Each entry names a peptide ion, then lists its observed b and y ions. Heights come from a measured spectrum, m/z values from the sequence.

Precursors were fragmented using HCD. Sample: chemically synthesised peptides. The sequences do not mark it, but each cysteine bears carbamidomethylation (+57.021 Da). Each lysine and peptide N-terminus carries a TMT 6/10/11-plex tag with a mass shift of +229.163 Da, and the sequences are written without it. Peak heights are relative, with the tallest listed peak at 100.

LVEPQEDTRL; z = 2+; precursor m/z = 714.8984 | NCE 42
(1086.543 12%) = y9
(1040.546 16%) = b7
(987.474 4%) = y8
(925.519 7%) = b6
(858.432 36%) = y7
(796.477 7%) = b5
(668.418 5%) = b4
(571.365 73%) = b3
(504.278 5%) = y4
(442.323 41%) = b2
(389.251 100%) = y3
(343.254 58%) = b1
(288.203 5%) = y2

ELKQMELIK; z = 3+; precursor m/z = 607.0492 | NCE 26
(990.586 11%) = y6
(862.527 23%) = y5
(731.486 54%) = y4
(730.967 40%) = y8++
(722.436 54%) = b8++
(674.425 20%) = y7++
(665.894 60%) = b7++
(609.352 100%) = b6++
(602.444 46%) = y3
(544.831 60%) = b5++
(489.360 31%) = y2
(479.310 43%) = b4++
(472.297 9%) = b2
(415.281 31%) = b3++
(376.276 54%) = y1
(359.213 20%) = b1

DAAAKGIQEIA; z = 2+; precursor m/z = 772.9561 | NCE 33
(1200.715 4%) = y10
(1129.678 3%) = y9
(1085.672 2%) = b7
(1058.641 5%) = y8
(987.604 3%) = y7
(972.588 3%) = b6
(915.566 2%) = b5
(728.432 27%) = b10++
(671.890 100%) = b9++
(607.369 56%) = b8++
(558.308 12%) = b4
(543.340 39%) = b7++
(487.271 21%) = b3
(486.798 36%) = b6++
(458.287 24%) = b5++
(416.234 19%) = b2
(345.197 46%) = b1
(203.139 4%) = y2

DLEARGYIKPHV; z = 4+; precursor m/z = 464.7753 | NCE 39
(658.361 3%) = b4
(587.324 22%) = b3
(580.338 4%) = b11+++
(574.319 6%) = b8++
(534.652 7%) = b10+++
(517.777 41%) = b7++
(502.301 90%) = b9+++
(493.305 100%) = y6++
(458.281 15%) = b2
(436.245 11%) = b6++
(423.926 2%) = y9+++
(407.735 9%) = b5++
(352.198 10%) = y3
(345.197 26%) = b1
(255.145 25%) = y2
(118.086 5%) = y1

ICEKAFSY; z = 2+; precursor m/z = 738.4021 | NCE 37
(1133.550 59%) = y7
(1060.623 3%) = b5
(989.585 5%) = b4
(973.519 18%) = y6
(844.477 40%) = y5
(647.865 47%) = b7++
(632.328 65%) = b3
(604.349 100%) = b6++
(530.815 72%) = b5++
(503.285 42%) = b2
(495.296 62%) = b4++
(343.254 80%) = b1
(269.113 11%) = y2
(182.081 7%) = y1